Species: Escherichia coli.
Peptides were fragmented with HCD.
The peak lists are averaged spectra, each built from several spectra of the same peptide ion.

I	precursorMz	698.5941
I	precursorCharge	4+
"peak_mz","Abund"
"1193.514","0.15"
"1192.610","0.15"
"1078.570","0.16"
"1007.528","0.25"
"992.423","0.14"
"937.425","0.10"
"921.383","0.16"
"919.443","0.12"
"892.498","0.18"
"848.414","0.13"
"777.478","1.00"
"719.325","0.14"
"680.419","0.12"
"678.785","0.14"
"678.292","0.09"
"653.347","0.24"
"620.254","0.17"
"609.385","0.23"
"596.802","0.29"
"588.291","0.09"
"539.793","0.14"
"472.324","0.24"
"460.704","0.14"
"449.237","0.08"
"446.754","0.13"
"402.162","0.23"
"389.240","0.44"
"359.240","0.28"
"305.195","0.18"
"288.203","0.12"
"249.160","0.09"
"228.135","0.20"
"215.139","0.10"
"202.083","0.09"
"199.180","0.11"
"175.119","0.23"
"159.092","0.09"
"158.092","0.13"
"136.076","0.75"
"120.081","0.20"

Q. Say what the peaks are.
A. y1 +R = 175.119, y2 +L = 288.203, y3 +A = 359.240, y4 +I = 472.324, y5 +H = 609.385, y5++ = 305.195, y6 +A = 680.419, y7 +P = 777.478, y7++ = 389.240, y8 +D = 892.498, y8++ = 446.754, y9 +D = 1007.528, y10 +A = 1078.570, y11 +N = 1192.610, y11++ = 596.802, y12++ +L = 653.347, y11-NH3++ = 588.291, b5-NH3 = 620.254, b6-NH3 = 719.325, b8-NH3 = 921.383, b8-H2O++ = 460.704, b9-NH3 = 992.423, b12-H2O++ = 678.292, b12-NH3++ = 678.785, a2 = 158.092, int SN = 202.083, int LN = 228.135, imm Y = 136.076, imm W = 159.092

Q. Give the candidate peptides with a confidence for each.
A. QGQWHVSDASNYLLNADDPAHIALR
Probability: 99%

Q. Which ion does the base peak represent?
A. m/z 777.478: y7, the last 7 residues (PAHIALR), charge 1+.

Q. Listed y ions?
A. y1, y2, y3, y4, y5, y6, y7, y8, y9, y10, y11 and y12.

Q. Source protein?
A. D-alanine--D-alanine ligase A (ddlA, P0A6J8), residues 46 to 70.

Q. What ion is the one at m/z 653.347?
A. m/z 653.347, ion y12++, the last 12 residues (LNADDPAHIALR), charge 2+.